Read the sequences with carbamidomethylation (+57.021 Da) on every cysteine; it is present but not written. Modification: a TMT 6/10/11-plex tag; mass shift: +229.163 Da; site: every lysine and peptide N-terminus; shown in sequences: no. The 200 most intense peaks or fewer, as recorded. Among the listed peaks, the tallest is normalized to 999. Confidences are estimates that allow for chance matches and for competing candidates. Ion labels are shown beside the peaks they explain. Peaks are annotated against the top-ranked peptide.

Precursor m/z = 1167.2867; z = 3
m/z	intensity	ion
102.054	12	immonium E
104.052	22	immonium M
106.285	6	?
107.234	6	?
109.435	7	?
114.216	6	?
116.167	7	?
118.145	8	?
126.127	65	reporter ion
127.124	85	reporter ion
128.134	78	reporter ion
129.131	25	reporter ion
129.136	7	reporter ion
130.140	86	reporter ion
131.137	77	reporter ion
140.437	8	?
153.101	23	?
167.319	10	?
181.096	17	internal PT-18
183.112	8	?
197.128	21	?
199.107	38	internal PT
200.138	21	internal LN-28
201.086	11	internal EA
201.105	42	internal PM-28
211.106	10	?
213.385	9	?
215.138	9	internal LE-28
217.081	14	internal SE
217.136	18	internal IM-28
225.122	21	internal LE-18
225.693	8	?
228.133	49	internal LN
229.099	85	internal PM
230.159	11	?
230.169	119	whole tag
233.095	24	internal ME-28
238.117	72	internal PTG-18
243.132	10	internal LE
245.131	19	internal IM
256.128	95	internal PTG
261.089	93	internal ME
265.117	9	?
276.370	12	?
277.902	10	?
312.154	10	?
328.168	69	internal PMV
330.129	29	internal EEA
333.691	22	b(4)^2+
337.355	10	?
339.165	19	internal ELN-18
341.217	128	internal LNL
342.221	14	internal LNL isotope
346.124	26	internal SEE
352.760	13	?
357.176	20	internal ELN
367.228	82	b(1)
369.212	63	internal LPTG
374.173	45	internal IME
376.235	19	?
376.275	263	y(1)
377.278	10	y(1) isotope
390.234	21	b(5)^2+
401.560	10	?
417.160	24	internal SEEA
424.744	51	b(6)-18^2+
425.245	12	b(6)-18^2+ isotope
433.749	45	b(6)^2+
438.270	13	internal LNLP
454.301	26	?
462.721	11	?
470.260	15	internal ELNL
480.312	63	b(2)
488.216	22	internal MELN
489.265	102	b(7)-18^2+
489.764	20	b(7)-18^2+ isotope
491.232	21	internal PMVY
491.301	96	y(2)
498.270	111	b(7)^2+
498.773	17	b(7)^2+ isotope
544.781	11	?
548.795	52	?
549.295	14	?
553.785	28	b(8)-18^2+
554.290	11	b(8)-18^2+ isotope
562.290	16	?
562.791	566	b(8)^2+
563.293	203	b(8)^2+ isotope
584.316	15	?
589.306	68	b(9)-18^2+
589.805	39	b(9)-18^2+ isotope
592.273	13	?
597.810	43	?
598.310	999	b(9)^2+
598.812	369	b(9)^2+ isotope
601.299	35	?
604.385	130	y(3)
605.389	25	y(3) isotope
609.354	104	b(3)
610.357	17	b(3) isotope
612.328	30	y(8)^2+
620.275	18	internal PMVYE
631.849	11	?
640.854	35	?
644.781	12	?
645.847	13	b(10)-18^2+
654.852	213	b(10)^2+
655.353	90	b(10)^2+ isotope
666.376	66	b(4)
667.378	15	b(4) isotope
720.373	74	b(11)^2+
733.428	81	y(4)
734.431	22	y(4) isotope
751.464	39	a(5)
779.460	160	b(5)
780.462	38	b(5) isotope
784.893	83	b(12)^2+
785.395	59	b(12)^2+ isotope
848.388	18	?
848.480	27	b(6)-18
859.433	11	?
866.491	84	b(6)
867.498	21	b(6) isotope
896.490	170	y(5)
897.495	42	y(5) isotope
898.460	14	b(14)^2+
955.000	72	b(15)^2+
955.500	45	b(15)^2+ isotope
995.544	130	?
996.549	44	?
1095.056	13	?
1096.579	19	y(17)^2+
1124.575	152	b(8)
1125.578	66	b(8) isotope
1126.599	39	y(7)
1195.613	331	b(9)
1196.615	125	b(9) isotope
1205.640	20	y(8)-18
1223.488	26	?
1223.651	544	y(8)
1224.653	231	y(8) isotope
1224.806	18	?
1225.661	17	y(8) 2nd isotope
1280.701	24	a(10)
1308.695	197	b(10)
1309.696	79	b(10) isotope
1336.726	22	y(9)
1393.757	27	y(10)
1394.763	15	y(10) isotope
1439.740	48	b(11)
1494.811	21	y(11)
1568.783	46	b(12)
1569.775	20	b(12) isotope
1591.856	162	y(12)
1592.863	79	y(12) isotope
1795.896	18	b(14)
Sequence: HLEGLSEEAIMELNLPTGIPMVYELDK (confident)
Precursor mass error: -0.4 ppm
Bonds covered: 24 of 26
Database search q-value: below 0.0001
From protein: Phosphoglycerate mutase (PGAM1, A0ABI7Y6N8)
Neutral mass: 3498.838 Da
Residues whose order the peaks leave open: L13-N14, M21-V22

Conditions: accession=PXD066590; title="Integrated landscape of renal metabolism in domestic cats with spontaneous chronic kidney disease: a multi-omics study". Organism of origin: Felis catus. Sample details: material: kidney cortex. The peptides come from proteins digested with trypsin. Data acquired on Orbitrap Fusion Lumos.